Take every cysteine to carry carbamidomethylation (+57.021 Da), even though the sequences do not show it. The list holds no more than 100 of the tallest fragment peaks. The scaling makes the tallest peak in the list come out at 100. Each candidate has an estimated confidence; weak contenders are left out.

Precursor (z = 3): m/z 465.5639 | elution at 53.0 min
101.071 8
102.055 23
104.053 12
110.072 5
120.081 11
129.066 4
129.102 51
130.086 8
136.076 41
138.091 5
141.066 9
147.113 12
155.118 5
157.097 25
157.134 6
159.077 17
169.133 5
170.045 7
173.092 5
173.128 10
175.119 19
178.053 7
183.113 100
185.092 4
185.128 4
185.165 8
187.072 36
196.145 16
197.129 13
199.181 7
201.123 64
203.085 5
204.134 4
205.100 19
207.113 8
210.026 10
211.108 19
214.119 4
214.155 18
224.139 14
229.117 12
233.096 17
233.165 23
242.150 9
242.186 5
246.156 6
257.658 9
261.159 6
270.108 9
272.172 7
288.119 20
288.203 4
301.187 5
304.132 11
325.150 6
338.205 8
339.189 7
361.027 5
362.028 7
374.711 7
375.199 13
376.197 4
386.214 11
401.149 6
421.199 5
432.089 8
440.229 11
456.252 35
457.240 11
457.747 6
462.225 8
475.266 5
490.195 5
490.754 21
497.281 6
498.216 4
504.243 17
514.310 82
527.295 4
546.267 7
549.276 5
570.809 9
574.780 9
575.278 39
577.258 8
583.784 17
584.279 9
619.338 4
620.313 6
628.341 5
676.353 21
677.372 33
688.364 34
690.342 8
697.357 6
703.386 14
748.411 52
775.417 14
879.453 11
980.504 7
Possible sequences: {"EVGETMAYPNRK": "very high, 99%"}
Mods: none
Precursor mass error: +2.8 ppm
Organism: Arabidopsis thaliana
Fragment annotation:
102.06 a(1)
104.05 immonium M
129.10 y(1)-H2O
130.09 y(1)-NH3
136.08 immonium Y
147.11 y(1)
201.12 a(2)
211.11 b(2)-H2O
229.12 b(2)
257.66 y(4)^2
270.11 int. GET-H2O
288.12 int. GET
304.13 int. TMA
339.19 y(5)^2
374.71 y(6)^2
440.23 y(7)^2
490.75 y(8)^2
497.28 y(4)-NH3
498.22 b(5)-H2O
514.31 y(4)
546.27 y(9)-H2O^2
574.78 y(10)-H2O^2
575.28 y(10)-NH3^2
583.78 y(10)^2
677.37 y(5)
748.41 y(6)
879.45 y(7)
980.50 y(8)

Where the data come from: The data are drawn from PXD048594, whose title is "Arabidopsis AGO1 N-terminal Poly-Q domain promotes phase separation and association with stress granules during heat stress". Organism of origin: Arabidopsis thaliana. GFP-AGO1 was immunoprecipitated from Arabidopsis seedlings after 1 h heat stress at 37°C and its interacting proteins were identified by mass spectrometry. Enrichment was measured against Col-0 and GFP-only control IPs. Experimental condition: material: seedlings, GFP immunoprecipitate. Protease for the digest: trypsin. The experiment used Q Exactive Plus as its mass spectrometer.